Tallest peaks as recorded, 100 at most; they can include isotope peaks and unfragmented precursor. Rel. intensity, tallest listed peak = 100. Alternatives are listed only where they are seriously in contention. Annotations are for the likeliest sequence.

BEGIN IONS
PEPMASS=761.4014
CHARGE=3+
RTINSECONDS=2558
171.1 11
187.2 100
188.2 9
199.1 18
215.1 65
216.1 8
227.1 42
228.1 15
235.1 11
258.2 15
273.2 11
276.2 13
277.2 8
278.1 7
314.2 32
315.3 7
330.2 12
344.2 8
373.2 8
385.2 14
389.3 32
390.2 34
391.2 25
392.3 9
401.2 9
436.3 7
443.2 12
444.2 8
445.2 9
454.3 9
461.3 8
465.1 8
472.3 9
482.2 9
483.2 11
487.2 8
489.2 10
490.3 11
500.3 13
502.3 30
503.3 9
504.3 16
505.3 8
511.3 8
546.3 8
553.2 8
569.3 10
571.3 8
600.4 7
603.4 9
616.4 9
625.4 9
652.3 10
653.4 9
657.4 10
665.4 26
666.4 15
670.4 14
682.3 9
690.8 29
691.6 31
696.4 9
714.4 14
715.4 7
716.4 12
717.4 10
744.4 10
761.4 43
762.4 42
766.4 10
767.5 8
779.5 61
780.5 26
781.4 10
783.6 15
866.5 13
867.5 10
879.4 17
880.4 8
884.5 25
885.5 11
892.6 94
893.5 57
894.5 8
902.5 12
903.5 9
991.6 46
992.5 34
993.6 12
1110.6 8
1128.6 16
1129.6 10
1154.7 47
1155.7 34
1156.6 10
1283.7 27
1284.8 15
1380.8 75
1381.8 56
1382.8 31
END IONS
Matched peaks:
mz,ion
276.2,y2
389.3,y3
502.3,y4
665.4,y5
779.5,y6
390.2,y6^2+
892.6,y7
991.6,y8
1154.7,y9
1283.7,y10
1380.8,y11
690.8,y11^2+
215.1,b2
314.2,b3
385.2,b4
472.3,b5
657.4,b7
714.4,b8
902.5,b10
500.3,b11^2+
1128.6,b12
258.2,y2-H2O
454.3,b5-H2O
511.3,b6-H2O
884.5,b10-H2O
1110.6,b12-H2O
187.2,a2
503.3,y4 iso1
715.4,b8 iso1
780.5,y6 iso1
885.5,b10-H2O iso1
893.5,y7 iso1
903.5,b10 iso1
992.5,y8 iso1
1129.6,b12 iso1
1155.7,y9 iso1
1284.8,y10 iso1
1381.8,y11 iso1
Candidates, best first:
#1 TIVASGQGSTPEYVLNYLLEK (prob. 99%)
Chemical formula: C103H164N24O34
Precursor mass error: -0.8 ppm
Bond coverage: 16 of 20
Precursor neutral mass: 2281.182 Da
Order not shown by the fragments: T1-I2, G6-Q7, S9-T10, E20-K21

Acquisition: Sample details: organism: enrichment culture (Acetobacterium wieringae and Comamonas sp.); material: cells; medium: H2/bicarbonate minimal medium; treatment: no isoprene; time: 10 days. Proteolytic enzyme: trypsin. Precursors were fragmented using HCD; instrument: Orbitrap Fusion Lumos. Low-resolution MS/MS; allow 0.5 m/z on fragment masses.